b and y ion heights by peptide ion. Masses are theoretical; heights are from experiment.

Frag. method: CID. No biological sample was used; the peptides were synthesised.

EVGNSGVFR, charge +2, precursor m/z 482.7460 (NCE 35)
175.119 20 y1
229.118 9 b2
322.187 100 y2
340.180 2 y6++
368.690 12 y7++
400.183 2 b4
418.225 2 y8++
421.256 11 y3
478.277 34 y4
565.309 47 y5
643.305 2 b7
679.352 3 y6
736.374 40 y7

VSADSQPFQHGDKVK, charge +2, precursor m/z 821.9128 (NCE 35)
246.181 1 y2
373.172 5 b4
374.276 8 y3
460.204 3 b5
489.303 6 y4
528.285 17 y9++
546.325 14 y5
577.765 14 b11++
588.262 9 b6
635.831 41 y11++
683.383 19 y6
685.315 4 b7
693.344 9 y12++
699.326 5 b13++
728.863 10 y13++
748.860 29 b14++
772.379 17 y14++
811.442 8 y7
958.510 5 y8
960.442 5 b9
1055.563 100 y9
1097.501 9 b10
1154.522 4 b11
1183.622 2 y10
1269.549 16 b12
1270.654 12 y11
1397.644 6 b13
1496.713 2 b14

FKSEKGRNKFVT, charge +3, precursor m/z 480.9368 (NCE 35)
219.134 4 y2
276.171 12 b2
411.235 3 y7++
475.283 16 y8++
492.245 3 b4
538.304 7 b9++
539.804 6 y9++
583.320 100 y10++
611.838 40 b10++
620.340 4 b5
647.367 25 y11++
661.372 59 b11++

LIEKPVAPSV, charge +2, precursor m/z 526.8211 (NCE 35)
205.118 2 y2
227.175 23 b2
302.171 70 y3
356.218 5 b3
373.208 13 y4
413.737 1 y8++
424.766 12 b8++
468.282 25 b9++
470.279 3 y9++
484.313 3 b4
569.329 6 y6
680.434 14 b6
697.424 11 y7
751.471 100 b7
826.467 74 y8
935.556 3 b9
939.551 1 y9

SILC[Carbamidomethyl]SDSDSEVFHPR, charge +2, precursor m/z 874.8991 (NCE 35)
272.172 38 y2
314.207 6 b3
409.231 47 y3
474.238 10 b4
493.738 2 y8++
537.254 3 y9++
556.299 59 y4
561.270 3 b5
594.768 2 y10++
638.284 6 y11++
655.367 57 y5
676.297 9 b6
718.299 49 y12++
763.329 8 b7
774.841 100 y13++
784.410 16 y6
787.843 4 b14++
831.383 14 y14++
965.388 3 b9
986.469 20 y8
1073.501 60 y9
1094.431 7 b10
1188.528 26 y10
1193.499 12 b11
1275.560 53 y11
1340.568 12 b12
1435.591 21 y12
1477.626 71 b13
1548.675 8 y13
1574.679 2 b14

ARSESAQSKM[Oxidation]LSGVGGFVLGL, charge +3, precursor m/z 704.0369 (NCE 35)
302.207 6 y3
401.276 3 y4
531.252 2 b5
548.344 1 y5
602.289 2 b6
603.301 4 b11++
605.366 2 y6
646.817 6 b12++
647.365 6 y13++
662.387 14 y7
675.328 8 b13++
690.881 1 y14++
724.862 40 b14++
730.348 3 b7
753.372 6 b15++
761.456 2 y8
781.883 6 b16++
817.380 2 b8
818.477 6 y9
833.945 2 y17++
855.417 26 b17++
905.509 100 y10
941.983 1 y19++
961.494 66 b19++
990.004 26 b20++